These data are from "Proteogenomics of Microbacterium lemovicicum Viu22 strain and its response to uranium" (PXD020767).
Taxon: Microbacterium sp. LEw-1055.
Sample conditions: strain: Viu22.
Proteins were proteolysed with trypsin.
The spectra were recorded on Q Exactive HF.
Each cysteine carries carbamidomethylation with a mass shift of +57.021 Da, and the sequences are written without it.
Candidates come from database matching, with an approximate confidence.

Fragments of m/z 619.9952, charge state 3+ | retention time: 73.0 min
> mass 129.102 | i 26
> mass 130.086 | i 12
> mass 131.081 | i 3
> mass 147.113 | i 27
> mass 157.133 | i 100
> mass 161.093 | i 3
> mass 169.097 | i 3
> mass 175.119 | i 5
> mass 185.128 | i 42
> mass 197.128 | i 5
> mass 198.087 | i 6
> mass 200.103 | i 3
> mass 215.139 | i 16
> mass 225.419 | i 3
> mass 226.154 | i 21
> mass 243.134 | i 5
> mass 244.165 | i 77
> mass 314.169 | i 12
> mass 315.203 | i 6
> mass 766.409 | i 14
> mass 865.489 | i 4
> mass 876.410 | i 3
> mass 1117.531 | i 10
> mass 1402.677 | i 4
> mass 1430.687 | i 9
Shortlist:
- ALEIAQAARFDDELAPK - 90%
Modified residues: none | Chemical formula: C82H132N22O27 | Share of listed intensity explained: 86% | Backbone bonds with an ion: 6 of 16 | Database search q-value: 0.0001 | Measured neutral mass: 1856.964 Da
Marked peaks:
- 129.102: y1-H2O
- 130.086: y1-NH3
- 147.113: y1
- 157.133: a2
- 169.097: int AP
- 185.128: b2
- 200.103: int AQ
- 215.139: int LE-CO
- 226.154: y2-H2O
- 243.134: int LE
- 244.165: y2
- 314.169: b3
- 315.203: y3
- 1430.687: b13